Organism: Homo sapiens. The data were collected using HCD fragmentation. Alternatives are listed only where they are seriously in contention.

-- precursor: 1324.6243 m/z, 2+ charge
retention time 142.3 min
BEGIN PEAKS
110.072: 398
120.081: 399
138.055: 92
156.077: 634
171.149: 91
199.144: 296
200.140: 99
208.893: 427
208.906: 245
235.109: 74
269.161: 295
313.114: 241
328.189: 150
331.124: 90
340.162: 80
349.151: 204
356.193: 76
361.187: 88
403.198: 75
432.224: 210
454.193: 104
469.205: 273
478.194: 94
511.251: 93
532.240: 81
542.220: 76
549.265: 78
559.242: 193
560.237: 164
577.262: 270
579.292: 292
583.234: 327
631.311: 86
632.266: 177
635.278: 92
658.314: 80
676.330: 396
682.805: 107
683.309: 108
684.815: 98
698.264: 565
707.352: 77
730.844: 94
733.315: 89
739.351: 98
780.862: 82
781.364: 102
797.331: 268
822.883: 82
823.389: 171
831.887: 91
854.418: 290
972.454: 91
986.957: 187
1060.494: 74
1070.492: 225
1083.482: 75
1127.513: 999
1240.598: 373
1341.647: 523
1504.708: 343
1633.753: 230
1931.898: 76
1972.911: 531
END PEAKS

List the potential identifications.
VVESNFPNQEYTLGSEFQFYLH (99%)

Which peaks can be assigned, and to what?
110.072 = imm H; 120.081 = imm F; 156.077 = y1; 171.149 = a2; 199.144 = b2; 269.161 = y2; 313.114 = int(ESN-H2O); 328.189 = b3; 331.124 = int(ESN); 340.162 = int(PNQ); 349.151 = int(SNF); 432.224 = y3; 469.205 = int(PNQE); 478.194 = int(ESNF); 511.251 = b5-H2O; 579.292 = y4; 632.266 = int(PNQEY); 658.314 = b6-H2O; 676.330 = b6; 707.352 = y5; 733.315 = int(PNQEYT); 854.418 = y6; 986.957 = y16 2+; 1060.494 = y17 2+; 1070.492 = y8; 1127.513 = y9; 1240.598 = y10; 1341.647 = y11; 1504.708 = y12; 1633.753 = y13; 1972.911 = y16

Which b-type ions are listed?
b2, b3 and b6.

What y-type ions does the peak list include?
y1, y2, y3, y4, y5, y6, y8, y9, y10, y11, y12, y13, y16 and y17.

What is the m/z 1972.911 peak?
The annotation at m/z 1972.911 is y16, which stands for the last 16 residues (PNQEYTLGSEFQFYLH), charge 1+.

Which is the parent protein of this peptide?
Carbonic anhydrase 6 (CA6, P23280), residues 273 to 294.